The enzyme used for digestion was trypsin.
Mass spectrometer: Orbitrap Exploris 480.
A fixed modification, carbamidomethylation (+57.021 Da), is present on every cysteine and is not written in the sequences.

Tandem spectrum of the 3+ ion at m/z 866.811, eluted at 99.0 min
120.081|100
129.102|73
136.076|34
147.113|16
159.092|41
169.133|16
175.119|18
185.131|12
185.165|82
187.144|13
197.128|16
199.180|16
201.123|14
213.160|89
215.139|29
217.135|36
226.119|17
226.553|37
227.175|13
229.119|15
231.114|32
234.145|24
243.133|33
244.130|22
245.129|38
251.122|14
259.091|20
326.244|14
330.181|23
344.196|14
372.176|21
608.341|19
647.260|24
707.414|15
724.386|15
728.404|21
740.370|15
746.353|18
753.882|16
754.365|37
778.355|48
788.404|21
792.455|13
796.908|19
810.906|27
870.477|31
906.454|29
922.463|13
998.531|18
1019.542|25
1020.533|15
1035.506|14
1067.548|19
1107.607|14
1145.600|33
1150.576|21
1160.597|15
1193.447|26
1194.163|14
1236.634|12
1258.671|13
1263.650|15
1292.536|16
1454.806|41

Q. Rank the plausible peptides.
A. VLLEEFGIDKPVIFQYVNFISK [confident, 99%]

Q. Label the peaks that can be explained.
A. 147.113 -> y_1; 234.145 -> y_2; 608.341 -> y_5; 707.414 -> y_6; 870.477 -> y_7; 998.531 -> y_8; 1145.600 -> y_9; 1258.671 -> y_10; 1454.806 -> y_12; 213.160 -> b_2; 326.244 -> b_3; 129.102 -> y_1-H2O; 185.165 -> a_2; 372.176 -> LEE internal; 120.081 -> immonium F; 136.076 -> immonium Y

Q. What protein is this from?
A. ABC-type dipeptide/oligopeptide/nickel transport system, permease component (Ferpe_0408, H9UAK5), residues 64 to 85.

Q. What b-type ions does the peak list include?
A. b2 and b3.

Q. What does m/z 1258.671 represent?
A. The ion y_10 accounts for m/z 1258.671: the last 10 residues (IFQYVNFISK), charge 1+.